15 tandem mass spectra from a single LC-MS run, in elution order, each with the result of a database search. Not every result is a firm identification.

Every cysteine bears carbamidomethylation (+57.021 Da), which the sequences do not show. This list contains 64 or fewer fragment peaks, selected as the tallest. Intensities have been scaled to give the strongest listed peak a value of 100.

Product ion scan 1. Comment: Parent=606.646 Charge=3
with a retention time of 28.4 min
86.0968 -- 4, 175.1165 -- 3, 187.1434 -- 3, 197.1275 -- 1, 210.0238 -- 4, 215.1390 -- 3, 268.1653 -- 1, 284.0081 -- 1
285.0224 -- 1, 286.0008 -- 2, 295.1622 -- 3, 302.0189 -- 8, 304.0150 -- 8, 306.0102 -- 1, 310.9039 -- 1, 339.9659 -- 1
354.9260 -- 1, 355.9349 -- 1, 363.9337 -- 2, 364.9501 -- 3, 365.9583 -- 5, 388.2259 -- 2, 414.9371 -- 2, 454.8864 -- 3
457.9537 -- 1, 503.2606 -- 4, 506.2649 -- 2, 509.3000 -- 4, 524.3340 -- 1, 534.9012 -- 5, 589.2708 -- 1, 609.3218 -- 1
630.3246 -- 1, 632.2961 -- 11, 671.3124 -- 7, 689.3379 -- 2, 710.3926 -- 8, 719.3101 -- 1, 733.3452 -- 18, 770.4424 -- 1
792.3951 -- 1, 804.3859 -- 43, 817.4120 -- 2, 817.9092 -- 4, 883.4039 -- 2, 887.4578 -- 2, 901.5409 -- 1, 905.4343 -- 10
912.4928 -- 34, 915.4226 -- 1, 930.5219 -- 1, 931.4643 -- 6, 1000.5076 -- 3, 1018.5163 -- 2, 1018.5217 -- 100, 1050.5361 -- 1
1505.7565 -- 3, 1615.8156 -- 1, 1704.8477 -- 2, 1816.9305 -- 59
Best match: LAQQQQAYEKQQAQR [0.90]
Labelled peaks:
86.10 immonium L/I
175.12 y1
630.32 y5
689.34 y11^2
817.41 y13^2
817.91 y13^2 isotope
887.46 y7
931.46 b8
1050.54 y8
1505.76 y12
1615.82 y13-H2O
1704.85 y14

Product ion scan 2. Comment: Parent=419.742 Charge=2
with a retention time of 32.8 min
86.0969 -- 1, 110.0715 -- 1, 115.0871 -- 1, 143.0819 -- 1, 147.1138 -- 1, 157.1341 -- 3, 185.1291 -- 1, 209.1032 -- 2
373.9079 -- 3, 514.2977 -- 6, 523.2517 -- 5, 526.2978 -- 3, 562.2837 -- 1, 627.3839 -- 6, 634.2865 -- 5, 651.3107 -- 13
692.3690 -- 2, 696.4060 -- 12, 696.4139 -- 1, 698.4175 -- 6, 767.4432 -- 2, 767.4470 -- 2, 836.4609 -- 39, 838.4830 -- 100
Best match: AAGLHLEK [0.90]
Labelled peaks:
86.10 immonium L/I
110.07 immonium H
115.09 a2
143.08 b2
147.11 y1
526.30 y4
692.37 b7
696.41 y6
767.44 y7
838.48 precursor

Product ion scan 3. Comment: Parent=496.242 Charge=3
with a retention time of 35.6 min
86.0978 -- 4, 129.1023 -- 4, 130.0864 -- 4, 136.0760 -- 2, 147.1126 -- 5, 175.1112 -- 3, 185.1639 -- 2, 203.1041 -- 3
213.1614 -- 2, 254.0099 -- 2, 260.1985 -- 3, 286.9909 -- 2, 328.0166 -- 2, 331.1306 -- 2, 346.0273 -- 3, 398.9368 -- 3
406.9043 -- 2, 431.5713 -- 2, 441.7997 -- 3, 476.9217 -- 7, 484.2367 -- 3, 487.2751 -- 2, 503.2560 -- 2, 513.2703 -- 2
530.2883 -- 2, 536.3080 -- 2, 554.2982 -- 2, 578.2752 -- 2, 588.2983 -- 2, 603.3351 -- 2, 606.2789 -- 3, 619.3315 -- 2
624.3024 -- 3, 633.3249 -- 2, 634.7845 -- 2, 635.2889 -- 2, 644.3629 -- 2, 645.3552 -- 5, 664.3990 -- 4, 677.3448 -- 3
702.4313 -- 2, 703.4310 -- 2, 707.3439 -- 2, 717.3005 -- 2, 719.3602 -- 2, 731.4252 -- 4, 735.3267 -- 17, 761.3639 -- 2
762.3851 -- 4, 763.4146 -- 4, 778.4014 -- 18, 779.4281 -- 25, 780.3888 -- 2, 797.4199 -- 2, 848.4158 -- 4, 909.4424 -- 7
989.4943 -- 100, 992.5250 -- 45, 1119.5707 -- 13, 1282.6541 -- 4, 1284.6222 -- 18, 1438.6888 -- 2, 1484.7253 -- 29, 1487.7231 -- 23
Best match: TTSGDDLGQVTQKH [0.50] or GLFDYKNAGSETGK [0.10]
Labelled peaks for the first candidate:
86.10 immonium L/I
175.11 a2
203.10 b2
513.27 y4
779.43 y7-H2O
780.39 y7-NH3
797.42 y7
1284.62 y12

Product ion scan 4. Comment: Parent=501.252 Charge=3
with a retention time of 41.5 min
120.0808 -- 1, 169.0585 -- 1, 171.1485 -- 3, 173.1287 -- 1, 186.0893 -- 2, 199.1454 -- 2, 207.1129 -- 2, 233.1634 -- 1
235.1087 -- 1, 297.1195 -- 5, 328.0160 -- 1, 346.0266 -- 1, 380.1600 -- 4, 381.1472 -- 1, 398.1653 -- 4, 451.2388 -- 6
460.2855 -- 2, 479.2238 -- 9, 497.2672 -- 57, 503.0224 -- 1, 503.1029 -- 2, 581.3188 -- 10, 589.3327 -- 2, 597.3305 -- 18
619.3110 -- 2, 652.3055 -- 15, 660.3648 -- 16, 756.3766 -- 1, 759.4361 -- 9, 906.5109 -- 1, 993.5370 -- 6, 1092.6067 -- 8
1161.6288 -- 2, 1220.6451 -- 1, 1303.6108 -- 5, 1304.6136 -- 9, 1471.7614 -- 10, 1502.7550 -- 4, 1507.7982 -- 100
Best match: VVPDSFTHGTSAQR [0.60]
Labelled peaks:
120.08 immonium F
171.15 a2
199.15 b2
619.31 y6
652.31 y12^2
756.38 y7
1303.61 y12

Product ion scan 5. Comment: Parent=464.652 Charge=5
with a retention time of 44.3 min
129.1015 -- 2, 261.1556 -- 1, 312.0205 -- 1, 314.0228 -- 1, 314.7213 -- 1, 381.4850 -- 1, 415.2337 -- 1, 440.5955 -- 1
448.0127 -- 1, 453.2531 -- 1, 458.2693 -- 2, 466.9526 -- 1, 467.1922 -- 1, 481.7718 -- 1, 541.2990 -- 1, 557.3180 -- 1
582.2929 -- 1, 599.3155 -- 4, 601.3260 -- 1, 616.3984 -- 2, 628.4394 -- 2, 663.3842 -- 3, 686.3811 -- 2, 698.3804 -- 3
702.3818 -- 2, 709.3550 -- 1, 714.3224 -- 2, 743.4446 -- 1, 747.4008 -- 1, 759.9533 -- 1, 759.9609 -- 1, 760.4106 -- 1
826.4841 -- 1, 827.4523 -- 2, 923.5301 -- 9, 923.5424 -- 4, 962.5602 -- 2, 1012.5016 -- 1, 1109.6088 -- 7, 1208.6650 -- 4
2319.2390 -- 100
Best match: GGKVQEVEANVVADPPKKPDNK [0.90]
Labelled peaks:
129.10 y1-H2O
261.16 y2
453.25 b5-NH3
541.30 y15^3
582.29 b6-NH3
599.32 b6
601.33 y5
663.38 int. PPKKPD
698.38 b7
702.38 y13-H2O^2
826.48 y7
923.53 y8
1012.50 b10
1109.61 y10
1208.67 y11
2319.24 precursor

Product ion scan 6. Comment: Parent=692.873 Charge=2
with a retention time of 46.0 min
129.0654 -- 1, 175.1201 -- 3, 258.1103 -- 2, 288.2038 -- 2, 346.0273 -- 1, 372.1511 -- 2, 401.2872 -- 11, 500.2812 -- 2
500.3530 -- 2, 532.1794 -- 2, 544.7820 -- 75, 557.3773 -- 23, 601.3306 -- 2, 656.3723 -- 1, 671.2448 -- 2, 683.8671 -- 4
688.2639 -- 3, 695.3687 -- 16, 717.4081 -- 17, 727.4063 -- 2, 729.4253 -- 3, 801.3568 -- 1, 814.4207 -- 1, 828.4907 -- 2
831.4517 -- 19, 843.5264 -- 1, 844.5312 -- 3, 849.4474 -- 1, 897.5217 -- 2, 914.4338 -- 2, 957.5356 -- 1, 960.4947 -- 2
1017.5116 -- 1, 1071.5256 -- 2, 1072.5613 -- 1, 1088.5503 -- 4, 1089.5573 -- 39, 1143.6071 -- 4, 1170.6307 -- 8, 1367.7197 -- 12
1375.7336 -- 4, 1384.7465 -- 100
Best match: QLADEVKTPVER [0.90]
Labelled peaks:
175.12 y1
500.28 y4
601.33 y5
683.87 precursor-H2O^2
729.43 y6
828.49 y7
957.54 y8
1072.56 y9
1143.61 y10
1384.75 precursor

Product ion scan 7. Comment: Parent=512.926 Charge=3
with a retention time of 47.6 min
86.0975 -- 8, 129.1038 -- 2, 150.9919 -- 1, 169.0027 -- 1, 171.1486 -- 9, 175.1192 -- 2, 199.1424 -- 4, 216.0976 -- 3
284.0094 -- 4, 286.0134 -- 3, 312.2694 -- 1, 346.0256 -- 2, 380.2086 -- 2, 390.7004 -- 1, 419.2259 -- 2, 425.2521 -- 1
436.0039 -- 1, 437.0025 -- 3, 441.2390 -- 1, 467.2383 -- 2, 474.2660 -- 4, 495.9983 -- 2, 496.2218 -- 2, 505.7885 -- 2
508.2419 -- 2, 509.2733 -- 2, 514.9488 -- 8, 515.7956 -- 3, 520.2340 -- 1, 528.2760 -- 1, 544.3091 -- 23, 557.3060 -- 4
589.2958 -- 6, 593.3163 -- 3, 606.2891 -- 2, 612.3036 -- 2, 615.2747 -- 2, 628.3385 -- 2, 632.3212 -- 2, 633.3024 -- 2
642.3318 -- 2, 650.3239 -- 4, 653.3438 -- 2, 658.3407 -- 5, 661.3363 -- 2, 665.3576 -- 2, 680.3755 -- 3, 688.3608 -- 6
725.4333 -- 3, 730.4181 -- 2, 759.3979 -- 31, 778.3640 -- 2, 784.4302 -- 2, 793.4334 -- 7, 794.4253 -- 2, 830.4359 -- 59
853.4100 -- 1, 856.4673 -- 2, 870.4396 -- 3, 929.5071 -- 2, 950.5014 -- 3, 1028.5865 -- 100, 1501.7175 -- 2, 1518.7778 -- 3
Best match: TNFSSLQTNPQATK [0.90]
Labelled peaks:
86.10 immonium L/I
216.10 b2
380.21 y7^2
544.31 y5
650.32 b6
658.34 y6
661.34 y12^2
759.40 y7
778.36 b7
870.44 y8-NH3

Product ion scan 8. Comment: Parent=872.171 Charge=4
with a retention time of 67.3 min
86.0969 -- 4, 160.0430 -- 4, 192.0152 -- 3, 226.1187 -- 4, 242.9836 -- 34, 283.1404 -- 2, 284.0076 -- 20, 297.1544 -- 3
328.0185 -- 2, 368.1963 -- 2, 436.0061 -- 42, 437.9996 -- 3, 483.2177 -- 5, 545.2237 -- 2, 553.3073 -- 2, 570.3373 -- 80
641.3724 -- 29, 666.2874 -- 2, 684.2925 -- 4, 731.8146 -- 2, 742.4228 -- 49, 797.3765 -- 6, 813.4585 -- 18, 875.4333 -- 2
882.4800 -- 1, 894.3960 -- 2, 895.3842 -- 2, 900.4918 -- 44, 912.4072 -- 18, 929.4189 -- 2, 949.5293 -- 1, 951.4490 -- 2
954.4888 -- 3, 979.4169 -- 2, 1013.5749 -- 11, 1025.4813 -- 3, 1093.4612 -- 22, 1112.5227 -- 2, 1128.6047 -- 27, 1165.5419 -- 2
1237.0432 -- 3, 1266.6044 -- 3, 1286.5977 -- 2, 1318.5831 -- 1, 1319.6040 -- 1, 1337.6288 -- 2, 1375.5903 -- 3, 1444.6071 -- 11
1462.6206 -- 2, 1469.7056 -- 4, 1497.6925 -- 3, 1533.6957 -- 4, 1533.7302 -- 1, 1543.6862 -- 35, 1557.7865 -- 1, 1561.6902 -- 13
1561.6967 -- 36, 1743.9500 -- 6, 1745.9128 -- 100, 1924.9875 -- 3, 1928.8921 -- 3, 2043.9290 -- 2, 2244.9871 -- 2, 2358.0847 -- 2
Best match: M[+15.9949]QTDTTRENPQGSVPQAADSNLDLSATAPGQLR [0.99]
Labelled peaks:
86.10 immonium L/I
226.12 int. PQ
283.14 int. PQG
297.15 int. PQA
368.20 int. PQAA
483.22 int. PQAAD
553.31 y5-NH3
570.34 y5
641.37 y6
731.81 b13^2
742.42 y7
813.46 y8
882.48 y9-H2O
900.49 y9
929.42 b17^2
954.49 y19-NH3^2
979.42 b8
1013.57 y10
1093.46 b9
1128.60 y11
1237.04 b23^2
1318.58 b11
1375.59 b12
1444.61 b13-H2O
1462.62 b13
1497.69 b14-CH4SO
1533.70 a14
1543.69 b14-H2O
1557.79 y15
1561.69 b14
1924.99 y19
1928.89 b18
2043.93 b19
2244.99 b21
2358.08 b22

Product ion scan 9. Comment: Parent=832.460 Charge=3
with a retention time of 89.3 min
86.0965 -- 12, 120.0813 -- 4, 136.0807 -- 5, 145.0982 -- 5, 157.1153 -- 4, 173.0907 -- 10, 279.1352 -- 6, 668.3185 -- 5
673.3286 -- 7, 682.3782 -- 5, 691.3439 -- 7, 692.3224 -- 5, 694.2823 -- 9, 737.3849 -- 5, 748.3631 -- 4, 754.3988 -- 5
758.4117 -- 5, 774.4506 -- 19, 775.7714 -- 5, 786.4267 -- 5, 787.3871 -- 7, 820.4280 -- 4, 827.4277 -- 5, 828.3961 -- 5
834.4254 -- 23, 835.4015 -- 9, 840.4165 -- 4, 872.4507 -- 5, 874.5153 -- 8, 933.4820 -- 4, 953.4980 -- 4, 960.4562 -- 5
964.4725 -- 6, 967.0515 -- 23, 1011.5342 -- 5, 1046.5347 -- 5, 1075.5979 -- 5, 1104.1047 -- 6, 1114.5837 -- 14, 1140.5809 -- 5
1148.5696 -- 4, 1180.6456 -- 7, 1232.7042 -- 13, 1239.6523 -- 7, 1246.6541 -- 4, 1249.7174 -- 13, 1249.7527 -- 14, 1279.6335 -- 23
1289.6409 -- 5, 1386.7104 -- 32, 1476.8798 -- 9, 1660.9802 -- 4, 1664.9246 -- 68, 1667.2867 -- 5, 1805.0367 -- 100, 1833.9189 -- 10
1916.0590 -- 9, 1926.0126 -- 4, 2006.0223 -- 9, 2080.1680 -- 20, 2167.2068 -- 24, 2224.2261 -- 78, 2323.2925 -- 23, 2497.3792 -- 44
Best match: TAVGSFQGSLANIPAPELGAAVIRR [0.90]
Labelled peaks:
86.10 immonium L/I
120.08 immonium F
145.10 a2
173.09 b2
673.33 b7-H2O
691.34 b7
748.36 b8
774.45 y15^2
835.40 b9
874.52 y17^2
967.05 y19^2
1075.60 y21-NH3^2
1104.10 y22-NH3^2
1232.70 y12-NH3
1246.65 b13
1249.75 y12
1476.88 y14
1660.98 y16
1805.04 y18
1916.06 y19-NH3
2080.17 y20
2167.21 y21
2224.23 y22
2323.29 y23

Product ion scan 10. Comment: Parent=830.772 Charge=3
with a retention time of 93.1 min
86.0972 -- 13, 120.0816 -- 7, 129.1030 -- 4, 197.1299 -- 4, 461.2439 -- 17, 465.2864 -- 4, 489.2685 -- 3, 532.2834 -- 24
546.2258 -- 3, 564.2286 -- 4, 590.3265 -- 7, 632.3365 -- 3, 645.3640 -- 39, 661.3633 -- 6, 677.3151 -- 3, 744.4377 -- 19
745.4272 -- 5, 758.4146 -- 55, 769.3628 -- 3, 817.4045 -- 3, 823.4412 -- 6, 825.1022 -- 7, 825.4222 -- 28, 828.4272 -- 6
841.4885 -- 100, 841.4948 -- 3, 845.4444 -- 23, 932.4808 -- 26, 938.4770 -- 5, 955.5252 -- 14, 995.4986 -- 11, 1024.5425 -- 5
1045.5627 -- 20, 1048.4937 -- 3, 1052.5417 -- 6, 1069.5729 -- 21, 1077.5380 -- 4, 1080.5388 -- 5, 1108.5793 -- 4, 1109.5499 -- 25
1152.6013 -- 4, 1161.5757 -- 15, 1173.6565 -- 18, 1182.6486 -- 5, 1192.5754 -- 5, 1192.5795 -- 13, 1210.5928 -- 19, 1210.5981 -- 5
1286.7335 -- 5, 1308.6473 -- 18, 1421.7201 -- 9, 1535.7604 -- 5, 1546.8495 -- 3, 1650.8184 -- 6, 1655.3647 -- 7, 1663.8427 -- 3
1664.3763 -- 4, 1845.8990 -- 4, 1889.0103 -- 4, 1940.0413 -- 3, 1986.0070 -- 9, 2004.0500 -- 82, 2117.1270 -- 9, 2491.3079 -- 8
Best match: AFDTELKAGDLFLNNPVIAGGATR [0.99]
Labelled peaks:
86.10 immonium L/I
120.08 immonium F
197.13 int. PV
461.24 y5
489.27 int. DLFL
532.28 y6
546.23 b5-H2O
564.23 b5
645.36 y7
677.32 b6
744.44 y8
825.10 precursor-NH3^3
825.42 b15^2
841.49 y9
955.53 y10
1048.49 b10
1052.54 y11-NH3
1069.57 y11
1161.58 b11
1182.65 y12
1308.65 b12
1421.72 b13
1535.76 b14

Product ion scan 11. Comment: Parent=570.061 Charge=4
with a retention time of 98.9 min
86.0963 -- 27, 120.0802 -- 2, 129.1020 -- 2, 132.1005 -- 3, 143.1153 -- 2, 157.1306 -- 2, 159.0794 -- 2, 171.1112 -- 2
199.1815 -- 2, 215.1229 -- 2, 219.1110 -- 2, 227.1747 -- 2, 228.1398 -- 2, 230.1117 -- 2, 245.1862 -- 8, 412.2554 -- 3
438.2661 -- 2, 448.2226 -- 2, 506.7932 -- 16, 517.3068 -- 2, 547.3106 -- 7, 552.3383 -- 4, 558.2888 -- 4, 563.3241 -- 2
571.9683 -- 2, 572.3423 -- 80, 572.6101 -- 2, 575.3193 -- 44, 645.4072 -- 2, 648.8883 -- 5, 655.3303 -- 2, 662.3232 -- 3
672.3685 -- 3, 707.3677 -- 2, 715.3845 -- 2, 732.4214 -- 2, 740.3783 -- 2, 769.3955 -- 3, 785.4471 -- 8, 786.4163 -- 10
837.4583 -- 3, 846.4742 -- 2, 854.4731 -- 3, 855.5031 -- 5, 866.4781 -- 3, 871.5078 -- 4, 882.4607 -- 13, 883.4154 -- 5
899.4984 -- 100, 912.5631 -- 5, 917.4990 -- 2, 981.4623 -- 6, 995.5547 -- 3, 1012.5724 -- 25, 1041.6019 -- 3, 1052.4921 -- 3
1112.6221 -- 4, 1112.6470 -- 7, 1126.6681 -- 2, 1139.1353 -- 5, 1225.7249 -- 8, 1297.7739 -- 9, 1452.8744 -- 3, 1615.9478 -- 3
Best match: SAAFAVDYGVAIAEGPLKGLTAR [0.99]
Labelled peaks:
86.10 immonium L/I
120.08 immonium F
159.08 b2
230.11 b3
448.22 b5
517.31 y5
645.41 y6
648.89 y13^2
662.32 b7
912.56 y9
981.46 b10
1041.60 y10
1052.49 b11
1112.65 y11
1225.72 y12
1452.87 y15
1615.95 y16

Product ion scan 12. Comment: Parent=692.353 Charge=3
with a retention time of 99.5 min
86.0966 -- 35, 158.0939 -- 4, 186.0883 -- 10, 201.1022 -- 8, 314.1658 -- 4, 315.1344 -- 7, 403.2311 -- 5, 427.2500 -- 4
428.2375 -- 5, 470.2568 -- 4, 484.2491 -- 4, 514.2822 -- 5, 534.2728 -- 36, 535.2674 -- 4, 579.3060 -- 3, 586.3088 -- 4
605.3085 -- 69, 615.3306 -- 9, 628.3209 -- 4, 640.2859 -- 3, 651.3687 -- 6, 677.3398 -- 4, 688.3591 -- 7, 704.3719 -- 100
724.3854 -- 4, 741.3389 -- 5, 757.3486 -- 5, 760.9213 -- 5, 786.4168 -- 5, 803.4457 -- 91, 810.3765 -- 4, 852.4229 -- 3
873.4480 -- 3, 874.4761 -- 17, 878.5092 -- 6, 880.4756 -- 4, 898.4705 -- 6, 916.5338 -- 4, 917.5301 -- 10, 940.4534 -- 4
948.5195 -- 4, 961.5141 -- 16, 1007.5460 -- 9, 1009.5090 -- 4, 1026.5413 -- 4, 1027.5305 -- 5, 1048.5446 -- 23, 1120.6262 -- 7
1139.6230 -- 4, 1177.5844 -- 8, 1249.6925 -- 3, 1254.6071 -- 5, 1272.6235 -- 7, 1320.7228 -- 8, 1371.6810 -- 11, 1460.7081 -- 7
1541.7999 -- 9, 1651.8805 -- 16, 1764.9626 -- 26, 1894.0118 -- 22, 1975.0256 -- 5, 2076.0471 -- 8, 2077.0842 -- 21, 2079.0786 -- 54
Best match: EALISTPWESSAVVAMVER [0.99]
Labelled peaks:
86.10 immonium L/I
158.09 y1-NH3
314.17 b3
403.23 y3
427.25 b4
514.28 b5
534.27 y4
605.31 y5
615.33 b6
704.37 y6
786.42 y7-NH3
803.45 y7
874.48 y8
898.47 b8
961.51 y9
1009.51 b9-H2O
1048.54 y10
1177.58 y11
1254.61 b12-H2O
1272.62 b12
1371.68 b13
1460.71 y13
1541.80 b15

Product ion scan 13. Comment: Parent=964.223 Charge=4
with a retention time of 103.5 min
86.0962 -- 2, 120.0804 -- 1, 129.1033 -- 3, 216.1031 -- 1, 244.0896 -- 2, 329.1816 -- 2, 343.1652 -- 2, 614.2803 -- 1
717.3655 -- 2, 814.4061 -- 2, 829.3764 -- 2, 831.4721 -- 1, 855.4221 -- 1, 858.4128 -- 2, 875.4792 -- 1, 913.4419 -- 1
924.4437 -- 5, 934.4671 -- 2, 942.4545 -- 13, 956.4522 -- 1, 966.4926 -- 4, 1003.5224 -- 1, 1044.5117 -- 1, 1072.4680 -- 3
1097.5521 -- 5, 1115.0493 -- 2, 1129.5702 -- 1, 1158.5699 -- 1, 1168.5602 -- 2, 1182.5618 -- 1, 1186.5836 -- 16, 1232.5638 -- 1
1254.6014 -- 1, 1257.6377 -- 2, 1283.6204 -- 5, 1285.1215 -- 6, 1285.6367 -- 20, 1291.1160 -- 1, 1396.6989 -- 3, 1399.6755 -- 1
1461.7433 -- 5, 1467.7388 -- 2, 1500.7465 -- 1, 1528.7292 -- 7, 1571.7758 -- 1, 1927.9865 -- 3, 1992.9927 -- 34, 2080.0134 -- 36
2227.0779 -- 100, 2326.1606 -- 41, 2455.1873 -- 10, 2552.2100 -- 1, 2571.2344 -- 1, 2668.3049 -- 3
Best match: GSALKPADDSPFVNEVFSPAFTDLVFQQEGAERER [0.90]
Labelled peaks:
86.10 immonium L/I
120.08 immonium F
329.18 b4
717.37 y6
814.41 b16^2
829.38 y7-NH3
855.42 b9
924.44 b10-H2O
942.45 b10
956.45 y8-H2O
1168.56 b12-H2O
1186.58 b12
1232.56 y10-NH3
1285.12 y22^2
1285.64 b13
1399.68 b14
1461.74 y12
1528.73 b15
1992.99 y17
2080.01 y18
2227.08 y19
2326.16 y20
2455.19 y21
2552.21 y22-NH3
2668.30 y23

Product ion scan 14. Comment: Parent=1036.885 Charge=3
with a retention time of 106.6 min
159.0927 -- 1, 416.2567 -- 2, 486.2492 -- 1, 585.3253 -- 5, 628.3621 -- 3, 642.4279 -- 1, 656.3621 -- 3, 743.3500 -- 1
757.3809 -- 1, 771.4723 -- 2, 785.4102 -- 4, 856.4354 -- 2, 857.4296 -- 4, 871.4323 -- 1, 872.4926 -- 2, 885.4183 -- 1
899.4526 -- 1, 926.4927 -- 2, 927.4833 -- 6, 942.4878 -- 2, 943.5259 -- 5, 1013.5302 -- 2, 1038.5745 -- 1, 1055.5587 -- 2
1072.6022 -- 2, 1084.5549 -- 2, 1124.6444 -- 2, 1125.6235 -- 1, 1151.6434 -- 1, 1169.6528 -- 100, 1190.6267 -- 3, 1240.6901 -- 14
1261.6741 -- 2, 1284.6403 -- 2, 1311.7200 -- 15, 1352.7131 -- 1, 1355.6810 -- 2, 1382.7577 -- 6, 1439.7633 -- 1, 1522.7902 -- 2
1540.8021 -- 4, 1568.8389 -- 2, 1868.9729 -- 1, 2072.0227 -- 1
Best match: AVTELAAEAAKPTWTWAAAPEATELLGAIR [0.99]
Labelled peaks:
159.09 immonium W
416.26 y4
585.33 b6
628.36 a7
642.43 y6
656.36 b7
743.35 int. PTWTWA
771.47 y7
785.41 b8
856.44 b9
899.45 b17^2
927.48 b10
1055.56 b11
1072.60 y10
1151.64 y11-H2O
1169.65 y11
1240.69 y12
1311.72 y13
1382.76 y14
1439.76 b14
1522.79 b15-H2O
1540.80 b15
1568.84 y15
1868.97 b18

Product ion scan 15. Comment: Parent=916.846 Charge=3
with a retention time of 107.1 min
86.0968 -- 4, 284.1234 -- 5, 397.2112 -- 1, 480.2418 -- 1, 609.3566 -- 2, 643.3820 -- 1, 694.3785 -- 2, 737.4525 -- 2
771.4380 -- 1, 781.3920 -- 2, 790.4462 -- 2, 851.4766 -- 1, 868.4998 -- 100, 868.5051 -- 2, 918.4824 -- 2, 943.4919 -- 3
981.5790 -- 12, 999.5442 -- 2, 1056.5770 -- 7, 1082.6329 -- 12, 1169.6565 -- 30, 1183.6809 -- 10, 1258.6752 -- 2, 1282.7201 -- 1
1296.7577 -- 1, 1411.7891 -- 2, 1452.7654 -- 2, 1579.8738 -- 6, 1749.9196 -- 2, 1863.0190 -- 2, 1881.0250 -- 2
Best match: GIDFKPLGDLLPADLTTLPQQQLVR [0.90]
Labelled peaks:
86.10 immonium L/I
284.12 int. PAD
609.36 int. PLGDLL
643.38 y5
771.44 b7
790.45 y14^2
851.48 y7-NH3
868.50 y7
943.49 b9
981.58 y8
1056.58 b10
1082.63 y9
1169.66 b11
1183.68 y10
1296.76 y11
1411.79 y12
1452.77 b14
1579.87 y14
1749.92 b17-H2O
1863.02 b18-H2O
1881.03 b18

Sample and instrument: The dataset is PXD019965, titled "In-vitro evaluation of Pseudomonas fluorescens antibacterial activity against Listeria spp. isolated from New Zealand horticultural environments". The sample comes from Pseudomonas fluorescens. Sample details: material: cells; medium: BHI broth; time: 24 h growth; extract: whole-cell lysate, tryptic digest. Peptides were generated by digestion with trypsin. Acquisition was done on TripleTOF 6600.